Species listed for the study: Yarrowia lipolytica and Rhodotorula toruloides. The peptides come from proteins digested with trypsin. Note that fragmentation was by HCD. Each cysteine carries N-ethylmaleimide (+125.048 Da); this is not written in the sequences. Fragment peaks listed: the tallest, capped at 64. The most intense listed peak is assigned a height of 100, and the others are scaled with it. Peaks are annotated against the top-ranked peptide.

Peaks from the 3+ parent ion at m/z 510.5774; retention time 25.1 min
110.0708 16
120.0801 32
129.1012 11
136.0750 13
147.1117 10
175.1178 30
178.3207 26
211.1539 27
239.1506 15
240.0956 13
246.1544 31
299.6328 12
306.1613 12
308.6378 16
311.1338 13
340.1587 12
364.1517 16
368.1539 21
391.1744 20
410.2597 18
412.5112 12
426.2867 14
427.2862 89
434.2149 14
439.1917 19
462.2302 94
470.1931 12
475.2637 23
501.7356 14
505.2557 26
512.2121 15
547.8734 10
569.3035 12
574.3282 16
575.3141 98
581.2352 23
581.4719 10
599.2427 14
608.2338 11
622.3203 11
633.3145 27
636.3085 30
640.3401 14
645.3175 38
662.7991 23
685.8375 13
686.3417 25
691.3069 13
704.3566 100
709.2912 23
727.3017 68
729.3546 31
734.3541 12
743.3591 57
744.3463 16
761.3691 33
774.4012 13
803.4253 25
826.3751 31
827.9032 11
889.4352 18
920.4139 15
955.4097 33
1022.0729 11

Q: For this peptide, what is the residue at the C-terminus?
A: Arginine, symbol R.

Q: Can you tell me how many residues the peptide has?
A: Peptide length = 14 residues.

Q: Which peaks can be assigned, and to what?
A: 175.1178: y1 +R; 246.1544: y2 +A; 462.2302: y4 +SE; 575.3141: y5 +L; 704.3566: y6 +E; 803.4253: y7 +V; 512.2121: b5; 599.2427: b6 +S; 727.3017: b7 +Q; 364.1517: b7^2+; 826.3751: b8 +V; 955.4097: b9 +E; 581.2352: b6-18; 709.2912: b7-18; 110.0708: imm. H

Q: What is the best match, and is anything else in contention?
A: ASHDTSQVELSEAR
Probability correct: 0.99

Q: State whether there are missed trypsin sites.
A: None were missed.

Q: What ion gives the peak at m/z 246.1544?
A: m/z: 246.1544 | Ion: y2 | Description: the last 2 residues (AR), charge 1+

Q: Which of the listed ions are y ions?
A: y1, y2, y4, y5, y6 and y7.